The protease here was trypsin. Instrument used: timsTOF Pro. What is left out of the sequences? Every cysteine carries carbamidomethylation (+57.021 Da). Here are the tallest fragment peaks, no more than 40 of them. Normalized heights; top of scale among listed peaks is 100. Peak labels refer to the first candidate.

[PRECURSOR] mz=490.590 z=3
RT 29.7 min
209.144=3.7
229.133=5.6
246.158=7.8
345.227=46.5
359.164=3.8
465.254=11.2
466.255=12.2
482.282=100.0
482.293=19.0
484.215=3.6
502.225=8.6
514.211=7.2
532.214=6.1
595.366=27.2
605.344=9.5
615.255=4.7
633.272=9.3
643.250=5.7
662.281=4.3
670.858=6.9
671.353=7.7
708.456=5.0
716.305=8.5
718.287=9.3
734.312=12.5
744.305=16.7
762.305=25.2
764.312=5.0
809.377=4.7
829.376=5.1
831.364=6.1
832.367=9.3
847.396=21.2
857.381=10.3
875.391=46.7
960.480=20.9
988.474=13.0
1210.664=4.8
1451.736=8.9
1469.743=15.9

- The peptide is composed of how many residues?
  12 amino acid residues.

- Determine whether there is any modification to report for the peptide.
  None.

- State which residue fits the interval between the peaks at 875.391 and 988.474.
  The gap is 113.083, which matches leucine or isoleucine (L/I), residue mass 113.084.

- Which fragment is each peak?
  y2 at 246.16 | y3 at 345.23 | y4 at 482.28 | y5 at 595.37 | y6 at 708.46 | y10²⁺ at 605.34 | y11²⁺ at 670.86 | b4 at 532.21 | b6 at 762.31 | b7 at 875.39 | b8 at 988.47 | y2-NH3 at 229.13 | y4-NH3 at 465.25 | b4-H2O at 514.21 | b5-H2O at 643.25 | b6-H2O at 744.31 | b7-H2O at 857.38 | a6 at 734.31 | a7 at 847.40 | a8 at 960.48 | prec at 1469.74 | DRET internal at 502.23

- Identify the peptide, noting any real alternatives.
  EMDRETLIHVAR, 0.99

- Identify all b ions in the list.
  b4, b6, b7 and b8.

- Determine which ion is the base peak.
  m/z 482.282, ion y4, the last 4 residues (HVAR), charge 1+.

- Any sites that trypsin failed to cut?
  Yes: after R4 (1 in all).

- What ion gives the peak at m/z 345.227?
  Assignment for m/z 345.227: y3, i.e. the last 3 residues (VAR), charge 1+.